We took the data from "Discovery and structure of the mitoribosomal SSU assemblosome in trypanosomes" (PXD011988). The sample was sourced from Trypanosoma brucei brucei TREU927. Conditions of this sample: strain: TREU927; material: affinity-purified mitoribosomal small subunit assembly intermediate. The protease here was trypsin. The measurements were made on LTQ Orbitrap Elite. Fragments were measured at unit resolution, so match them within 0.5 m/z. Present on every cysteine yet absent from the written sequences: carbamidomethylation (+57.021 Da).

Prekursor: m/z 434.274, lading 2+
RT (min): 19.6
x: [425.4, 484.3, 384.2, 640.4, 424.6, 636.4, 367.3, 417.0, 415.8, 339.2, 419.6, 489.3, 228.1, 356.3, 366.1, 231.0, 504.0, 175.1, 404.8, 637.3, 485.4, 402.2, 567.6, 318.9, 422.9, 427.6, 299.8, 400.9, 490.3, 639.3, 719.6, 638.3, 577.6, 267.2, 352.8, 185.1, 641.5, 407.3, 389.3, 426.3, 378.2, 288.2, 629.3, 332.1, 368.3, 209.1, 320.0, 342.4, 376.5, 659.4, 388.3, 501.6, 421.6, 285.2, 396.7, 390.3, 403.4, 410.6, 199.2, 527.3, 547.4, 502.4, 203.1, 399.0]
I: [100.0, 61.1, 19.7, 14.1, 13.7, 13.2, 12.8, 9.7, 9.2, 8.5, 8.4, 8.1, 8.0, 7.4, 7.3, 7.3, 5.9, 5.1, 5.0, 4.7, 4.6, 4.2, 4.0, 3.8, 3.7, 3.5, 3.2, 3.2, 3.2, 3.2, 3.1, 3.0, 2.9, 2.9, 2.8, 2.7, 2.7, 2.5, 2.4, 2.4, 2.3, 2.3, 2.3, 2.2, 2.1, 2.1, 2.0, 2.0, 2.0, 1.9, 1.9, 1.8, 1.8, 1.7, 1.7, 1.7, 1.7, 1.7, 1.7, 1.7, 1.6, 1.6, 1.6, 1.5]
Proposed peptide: LNGVPIVR (very likely, 95%)
PTMs: none | Molecular formula: C39H70N12O10 | Backbone bonds with an ion: 3 of 7 | Organism: Trypanosoma brucei | Observed mass: 866.533 Da | Order not fixed by the main ion series: L1-N2, G3-V4, P5-V7
Annotation:
| m/z | ion |
|---|---|
| 175.1 | y1 |
| 228.1 | b2 |
| 267.2 | b3-H2O |
| 366.1 | b4-H2O |
| 384.2 | b4 |
| 425.4 | p-H2O²⁺ |
| 484.3 | y4 |
| 485.4 | y4 iso1 |
| 640.4 | y6 |
| 641.5 | y6 iso1 |